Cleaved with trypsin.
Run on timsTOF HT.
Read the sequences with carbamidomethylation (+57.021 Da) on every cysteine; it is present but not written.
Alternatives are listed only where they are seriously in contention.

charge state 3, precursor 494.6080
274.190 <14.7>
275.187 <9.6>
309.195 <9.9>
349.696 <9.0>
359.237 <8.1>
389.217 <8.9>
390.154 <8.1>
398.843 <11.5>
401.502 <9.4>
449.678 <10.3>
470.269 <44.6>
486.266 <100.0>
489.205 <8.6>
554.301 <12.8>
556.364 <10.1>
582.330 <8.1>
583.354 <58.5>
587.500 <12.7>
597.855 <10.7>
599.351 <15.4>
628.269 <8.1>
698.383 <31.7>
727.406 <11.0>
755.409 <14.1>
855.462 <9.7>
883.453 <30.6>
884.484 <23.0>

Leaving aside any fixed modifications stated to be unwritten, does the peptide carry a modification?
Yes. On the peptide: deamidation on N6.

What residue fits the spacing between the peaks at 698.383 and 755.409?
gap=57.026; residue=glycine (G); residue mass=57.021

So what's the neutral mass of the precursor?
Mass (neutral) 1480.802 Da, computed as (m/z − 1.00728) × 3.

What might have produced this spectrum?
RLAELN(deam)GQLPDVR
Confidence in the match: 99%

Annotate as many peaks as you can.
y2 (274.190) | y3 (389.217) | y4 (486.266) | y5 (599.351) | y6 (727.406) | b4 (470.269) | b5 (583.354) | b6 (698.383) | b6 2+ (349.696) | b7 (755.409) | b8 (883.453) | y5-NH3 (582.330)

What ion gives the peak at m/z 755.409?
Ion b7 is the peak at m/z 755.409: the first 7 residues (RLAELNG), charge 1+.

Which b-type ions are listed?
b4, b5, b6, b7 and b8.